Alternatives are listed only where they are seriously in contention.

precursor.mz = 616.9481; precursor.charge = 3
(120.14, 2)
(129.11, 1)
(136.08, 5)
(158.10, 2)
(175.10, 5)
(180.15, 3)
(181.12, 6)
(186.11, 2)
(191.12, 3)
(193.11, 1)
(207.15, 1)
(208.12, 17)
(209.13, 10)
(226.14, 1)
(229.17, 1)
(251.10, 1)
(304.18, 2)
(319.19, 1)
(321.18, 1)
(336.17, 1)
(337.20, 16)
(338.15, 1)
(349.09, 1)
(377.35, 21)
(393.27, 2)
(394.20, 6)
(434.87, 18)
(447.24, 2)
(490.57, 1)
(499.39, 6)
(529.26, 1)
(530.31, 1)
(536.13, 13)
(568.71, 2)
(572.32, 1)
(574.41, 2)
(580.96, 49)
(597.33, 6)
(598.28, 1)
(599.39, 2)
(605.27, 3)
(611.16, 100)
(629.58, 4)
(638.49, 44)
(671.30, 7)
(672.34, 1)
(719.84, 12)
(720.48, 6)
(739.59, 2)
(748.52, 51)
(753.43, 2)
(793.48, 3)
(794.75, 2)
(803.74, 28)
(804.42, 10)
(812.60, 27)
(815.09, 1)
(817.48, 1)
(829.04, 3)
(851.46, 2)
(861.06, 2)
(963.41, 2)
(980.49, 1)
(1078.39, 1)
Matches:
1) QPQGYDYEDRGFFAR (confidence 0.99)
Modifications: none; Precursor mass error: -0.1 ppm; Cleavages seen: 8 of 14; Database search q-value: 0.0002
Peak identities: 136.08 imm. Y, 175.10 y1, 208.12 b2-H2O, 337.20 b3-NH3, 377.35 y6 2+, 394.20 b4-NH3, 434.87 y7 2+, 536.13 y13-H2O 3+, 580.96 y9 2+, 597.33 y5, 598.28 y5 M+1, 611.16 precursor-H2O 3+, 638.49 y10 2+, 671.30 b6-H2O, 672.34 b6-H2O M+1, 719.84 y11 2+ or b12-H2O 2+, 748.52 y12 2+, 793.48 b13-H2O 2+, 803.74 y13-H2O 2+ or y13-NH3 2+, 812.60 y13 2+, 829.04 b14-H2O 2+, 851.46 y7-NH3, 963.41 b8-H2O

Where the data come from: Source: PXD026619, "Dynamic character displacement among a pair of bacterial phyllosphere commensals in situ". The study covers Rhizobium sp. Leaf68 and Sphingomonas sp. Leaf257. Two leaf commensal bacteria, Sphingomonas Leaf257 and Rhizobium Leaf68, were recovered from Arabidopsis phyllosphere after mono- or co-colonization and their proteomes compared. Growth on agar served as a reference to in planta conditions. The aim was to test whether co-occurrence shifts proteome allocation. Proteolysis: trypsin. Note that the data were acquired on Orbitrap Fusion with HCD fragmentation. Low-resolution MS/MS; allow 0.5 m/z on fragment masses.